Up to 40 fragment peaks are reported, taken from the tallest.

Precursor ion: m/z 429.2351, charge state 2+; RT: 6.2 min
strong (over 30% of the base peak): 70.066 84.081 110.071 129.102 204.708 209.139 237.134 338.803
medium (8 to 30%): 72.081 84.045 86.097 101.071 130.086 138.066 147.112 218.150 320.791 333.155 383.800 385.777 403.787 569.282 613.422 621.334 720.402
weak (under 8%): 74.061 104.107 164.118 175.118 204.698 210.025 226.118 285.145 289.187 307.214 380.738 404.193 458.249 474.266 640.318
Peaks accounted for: y_1 +K 147.112; y_2 +A 218.150; y_3 +A 289.187; y_5 +GQ 474.266; y_6 +F 621.334; y_7 +V 720.402; b_2 +HV 237.134; b_5 +FGQ 569.282; b_5++ 285.145; b_6 +A 640.318; y_1-H2O 129.102; y_1-NH3 130.086; a_2 209.139; int. FGQ 333.155; int. FGQA 404.193; V immonium 72.081; Q-NH3 immonium 84.045; K-NH3 immonium 84.081; Q immonium 101.071; H immonium 110.071
Sequence: HVFGQAAK
Probability correct: 0.99
Molecular formula: C39H60N12O10
Calculated mass: 856.4555 Da
Explained intensity: 63%
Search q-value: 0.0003
Taxon: Mus musculus
Neutral mass: 856.456 Da
Stretches of unproven order: G4-Q5

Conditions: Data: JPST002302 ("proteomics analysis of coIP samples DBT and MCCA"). The sample originates from Mus musculus. Heart lysates in RIPA buffer immunoprecipitated with anti-DBT, anti-MCCA or IgG on protein G beads; tryptic peptides analysed label-free by nanoLC C18 on Q Exactive HF, positive ESI, data-dependent acquisition. Protein digestion was performed with trypsin. Note that fragmentation was by HCD.